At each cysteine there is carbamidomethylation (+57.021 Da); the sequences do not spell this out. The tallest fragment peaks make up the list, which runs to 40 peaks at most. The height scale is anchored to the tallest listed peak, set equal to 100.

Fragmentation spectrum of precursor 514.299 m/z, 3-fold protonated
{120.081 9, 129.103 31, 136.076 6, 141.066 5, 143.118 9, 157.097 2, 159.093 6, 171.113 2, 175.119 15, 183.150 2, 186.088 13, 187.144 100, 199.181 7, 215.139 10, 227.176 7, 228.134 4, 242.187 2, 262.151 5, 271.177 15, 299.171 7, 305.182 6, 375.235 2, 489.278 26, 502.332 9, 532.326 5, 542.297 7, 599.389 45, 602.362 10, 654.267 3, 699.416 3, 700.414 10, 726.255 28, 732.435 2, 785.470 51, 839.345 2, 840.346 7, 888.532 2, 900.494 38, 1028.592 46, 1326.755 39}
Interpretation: TLGGAIKDWPTLLR (confidence 0.99)
PTMs: none; Elemental formula: C71H117N19O19; Theoretical neutral mass: 1539.8773 Da; Intensity explained: 71%; Cleavages seen: 7 of 13; Order not shown by the fragments: T1-L2, G3-I6, T11-L13
Fragment ions:
{120.081 9 (?), 129.103 31 (?), 136.076 6 (?), 141.066 5 (?), 143.118 9 (LG-CO internal), 157.097 2 (?), 159.093 6 (W immonium), 171.113 2 (LG internal), 175.119 15 (y1), 183.150 2 (?), 186.088 13 (GGA internal), 187.144 100 (a2), 199.181 7 (LL-CO internal), 215.139 10 (b2), 227.176 7 (LL internal), 228.134 4 (LGG internal), 242.187 2 (IK internal), 262.151 5 (?), 271.177 15 (y2-NH3), 299.171 7 (LGGA internal), 305.182 6 (?), 375.235 2 (?), 489.278 26 (?), 502.332 9 (y4), 532.326 5 (?), 542.297 7 (?), 599.389 45 (y5), 602.362 10 (?), 654.267 3 (?), 699.416 3 (?), 700.414 10 (?), 726.255 28 (?), 732.435 2 (?), 785.470 51 (y6), 839.345 2 (?), 840.346 7 (?), 888.532 2 (?), 900.494 38 (y7), 1028.592 46 (y8), 1326.755 39 (y12)}

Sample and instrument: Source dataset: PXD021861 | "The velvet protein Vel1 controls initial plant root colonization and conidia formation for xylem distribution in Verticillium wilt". Source organism: Verticillium dahliae JR2. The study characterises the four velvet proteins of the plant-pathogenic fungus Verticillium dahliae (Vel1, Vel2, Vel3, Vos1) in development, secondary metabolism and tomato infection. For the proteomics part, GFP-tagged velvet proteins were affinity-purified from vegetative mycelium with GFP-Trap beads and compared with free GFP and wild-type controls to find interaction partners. Recorded for this sample: strain: JR2; material: mycelium; medium: potato dextrose medium; time: 72 h growth; extract: GFP-Trap affinity pull-down. The proteins had been digested by trypsin. MS used: Q Exactive HF. Multiply charged fragments may be listed at their singly charged m/z, since the data were charge-deconvoluted.